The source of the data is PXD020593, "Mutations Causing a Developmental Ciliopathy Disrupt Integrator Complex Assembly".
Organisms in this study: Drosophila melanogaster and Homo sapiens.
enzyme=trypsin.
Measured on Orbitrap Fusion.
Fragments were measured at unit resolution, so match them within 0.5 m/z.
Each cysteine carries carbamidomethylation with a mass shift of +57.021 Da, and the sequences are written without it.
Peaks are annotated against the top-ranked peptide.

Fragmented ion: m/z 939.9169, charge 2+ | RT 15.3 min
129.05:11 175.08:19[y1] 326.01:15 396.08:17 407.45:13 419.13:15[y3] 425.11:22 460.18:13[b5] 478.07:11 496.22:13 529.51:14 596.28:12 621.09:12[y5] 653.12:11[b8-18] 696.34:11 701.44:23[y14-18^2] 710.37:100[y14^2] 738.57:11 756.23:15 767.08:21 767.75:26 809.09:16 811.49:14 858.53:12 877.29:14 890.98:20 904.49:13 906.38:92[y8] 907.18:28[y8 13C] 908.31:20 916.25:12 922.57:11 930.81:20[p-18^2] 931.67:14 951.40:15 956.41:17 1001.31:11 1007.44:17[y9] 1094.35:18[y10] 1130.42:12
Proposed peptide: GNSSNPGGNSTPTSSDLMR, firm
Mods: none; Chemical formula: C72H119N25O32S; Backbone bonds with an ion: 7 of 18; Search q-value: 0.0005; Source protein: Ataxin-7 (Atxn7, Q9VQB6); Location: 950-968; Stretches of unproven order: G1-N5, P6-N9, P12-S14, S15-D16, L17-M18